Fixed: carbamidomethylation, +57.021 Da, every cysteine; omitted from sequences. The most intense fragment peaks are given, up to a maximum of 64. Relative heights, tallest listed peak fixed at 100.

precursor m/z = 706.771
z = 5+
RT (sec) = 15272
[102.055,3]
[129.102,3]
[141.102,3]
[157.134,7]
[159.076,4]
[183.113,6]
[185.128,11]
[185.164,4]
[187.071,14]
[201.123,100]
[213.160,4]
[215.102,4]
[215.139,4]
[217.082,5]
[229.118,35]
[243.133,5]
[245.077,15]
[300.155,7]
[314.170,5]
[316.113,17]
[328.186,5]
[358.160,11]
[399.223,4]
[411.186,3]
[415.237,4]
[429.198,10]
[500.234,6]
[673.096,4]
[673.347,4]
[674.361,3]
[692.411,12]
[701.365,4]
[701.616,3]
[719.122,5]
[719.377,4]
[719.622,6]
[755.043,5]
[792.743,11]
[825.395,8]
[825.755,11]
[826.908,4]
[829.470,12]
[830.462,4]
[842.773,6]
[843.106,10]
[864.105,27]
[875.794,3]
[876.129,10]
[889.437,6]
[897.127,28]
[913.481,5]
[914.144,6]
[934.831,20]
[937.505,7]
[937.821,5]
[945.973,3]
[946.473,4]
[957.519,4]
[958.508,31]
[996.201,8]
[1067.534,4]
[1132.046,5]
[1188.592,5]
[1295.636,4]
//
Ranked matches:
- DLADELALVDVIEDKLKGEMM[+15.9949]DLQHGSLFLR (prob. 50%)
- DLADELALVDVIEDKLKGEM[+15.9949]MDLQHGSLFLR (prob. 40%)
Source protein: L-lactate dehydrogenase A chain (LDHA, P00338) | Residues: 43-73 | Organism: Homo sapiens | Precursor neutral mass: 3528.819 Da
Peaks accounted for (first sequence):
ion	m/z
imm E	102.055
internal-LA-CO	157.134
internal-AD-CO	159.076
internal-LA	185.128
internal-LV-CO	185.164
internal-AD	187.071
a2	201.123
internal-LV	213.160
internal-VD	215.102
internal-EL-CO	215.139
internal-DE-CO	217.082
b2	229.118
internal-EL	243.133
internal-DE	245.077
b3	300.155
internal-ELA	314.170
internal-ADE	316.113
internal-LVD	328.186
internal-DEL	358.160
internal-ALVD	399.223
y7++	415.237
internal-LADE	429.198
y6	692.411
y19+++	755.043
y20+++	792.743
y14++	825.395
y21+++	825.755
y7	829.470
y22+++	864.105
y15++	889.437
y23+++	897.127
y24+++	934.831
y16++	945.973
y16++ isotope	946.473
y8	957.519
y25+++	958.508
y26+++	996.201
y18++	1067.534
y19++	1132.046
y20++	1188.592
y22++	1295.636

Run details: The sample comes from Homo sapiens. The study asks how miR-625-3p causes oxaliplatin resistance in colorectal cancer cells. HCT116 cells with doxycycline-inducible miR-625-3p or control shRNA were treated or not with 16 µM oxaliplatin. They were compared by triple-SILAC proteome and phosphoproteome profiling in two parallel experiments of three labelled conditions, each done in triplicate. Sample conditions: strain: HCT116; material: cells; medium: SILAC RPMI 1640 with dialysed fetal bovine serum; method: triple SILAC, Q Exactive DDA Top12 proteome. The digest was prepared with trypsin. Fragmented by HCD.